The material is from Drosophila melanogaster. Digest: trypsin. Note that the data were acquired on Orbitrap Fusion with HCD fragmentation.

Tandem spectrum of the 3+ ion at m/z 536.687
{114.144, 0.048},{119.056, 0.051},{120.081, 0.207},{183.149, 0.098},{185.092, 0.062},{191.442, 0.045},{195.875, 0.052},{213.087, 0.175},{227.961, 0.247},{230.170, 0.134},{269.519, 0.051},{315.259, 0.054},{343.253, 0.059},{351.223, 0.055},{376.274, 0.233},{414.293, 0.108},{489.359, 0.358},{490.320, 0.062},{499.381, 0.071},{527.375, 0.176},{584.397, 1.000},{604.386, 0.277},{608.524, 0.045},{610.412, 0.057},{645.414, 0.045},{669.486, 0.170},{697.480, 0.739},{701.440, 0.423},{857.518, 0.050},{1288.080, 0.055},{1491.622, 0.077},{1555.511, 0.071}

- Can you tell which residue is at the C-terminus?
  That is lysine (K).

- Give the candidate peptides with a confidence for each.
  #1 (+229.16)-LALGLPLPDIK(+229.16), 99%

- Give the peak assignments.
  internal-PD-CO 185.092, internal-PD 213.087, intact tag 230.170, a1 315.259, b1 343.253, y4^2 351.223, y1 376.274, b2 414.293, y2 489.359, a3 499.381, b3 527.375, b4 584.397, y3 604.386, a5 669.486, b5 697.480, y4 701.440